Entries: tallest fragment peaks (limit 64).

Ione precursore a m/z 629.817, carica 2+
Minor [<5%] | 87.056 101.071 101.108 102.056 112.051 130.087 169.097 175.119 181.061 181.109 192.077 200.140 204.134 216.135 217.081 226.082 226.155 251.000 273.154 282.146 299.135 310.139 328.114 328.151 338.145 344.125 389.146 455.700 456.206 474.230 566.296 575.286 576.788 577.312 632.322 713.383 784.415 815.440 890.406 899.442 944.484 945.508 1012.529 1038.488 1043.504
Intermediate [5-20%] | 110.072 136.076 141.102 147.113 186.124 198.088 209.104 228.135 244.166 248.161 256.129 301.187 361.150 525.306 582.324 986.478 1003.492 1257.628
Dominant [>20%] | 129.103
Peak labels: imm. K (101.108); y1-H2O (129.103); y1-NH3 (130.087); y1 (147.113); y2-H2O (226.155); y2 (244.166); b2-NH3 (256.129); b2 (273.154); b9-NH3++ (456.206); y5 (525.306); y7 (713.383); y8 (784.415); y9 (899.442); y10 (986.478)
Best match: [Carbamidomethyl]-SKSDASTPPSPK
Assignment confidence: low
Not ruled out: SK[Carbamidomethyl]SDASTPPSPK - very low
Neutral mass: 1257.619 Da

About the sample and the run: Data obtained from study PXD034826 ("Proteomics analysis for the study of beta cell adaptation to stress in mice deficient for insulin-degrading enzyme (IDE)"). Source species: Mus musculus. Conditions of this sample: strain: NOD; material: pancreatic islets. Digestion protease: trypsin. The instrument used was timsTOF. Fragments with a clear isotope pattern were recalculated as singly charged ions.